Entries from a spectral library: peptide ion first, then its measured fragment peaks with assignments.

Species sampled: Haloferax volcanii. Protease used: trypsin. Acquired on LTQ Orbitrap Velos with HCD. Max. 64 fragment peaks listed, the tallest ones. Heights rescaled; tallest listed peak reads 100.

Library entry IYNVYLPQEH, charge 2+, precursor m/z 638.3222
110.071; 13% Imm-H
115.086; 7%
117.066; 8%
127.086; 2%
136.076; 98% Imm-Y
141.102; 5%
143.081; 4%
156.077; 37% y1+
158.093; 3%
169.097; 7%
175.119; 8%
185.166; 3%
186.124; 25% NV-CO internal
198.123; 5% PQ-CO internal
200.103; 4%
201.124; 3%
211.145; 3% LP internal
214.119; 21% NV internal
226.119; 32% PQ internal
231.061; 3%
233.092; 4%
235.144; 3% VY-CO internal
249.099; 7%
249.160; 69% a2+
256.165; 7%
258.109; 4% QE internal
263.139; 3% VY internal
267.109; 23% y2-H2O+
277.155; 32% b2+
278.113; 28% YN internal
285.119; 32% y2+
327.168; 3%
332.161; 7%
338.138; 3%
355.161; 50% PQE internal
360.157; 3%
373.166; 2%
377.183; 22% YNV internal
391.198; 24% b3+
395.167; 6% y3-H2O+
396.151; 12% y3-NH3+
413.180; 7% y3+
423.162; 6%
441.208; 4%
468.244; 7% LPQE internal
475.194; 9%
490.267; 4% b4+
492.220; 9% y4-H2O+
495.222; 5%
510.231; 100% y4+
563.279; 5%
623.312; 14% y5+
692.315; 3%
744.389; 3%
753.371; 3%
786.377; 5% y6+
805.406; 6%
834.452; 3%
868.405; 3%
920.433; 13%
949.471; 3%
983.423; 4%
1019.491; 7%
1028.460; 3%
Assignment confidence: 99%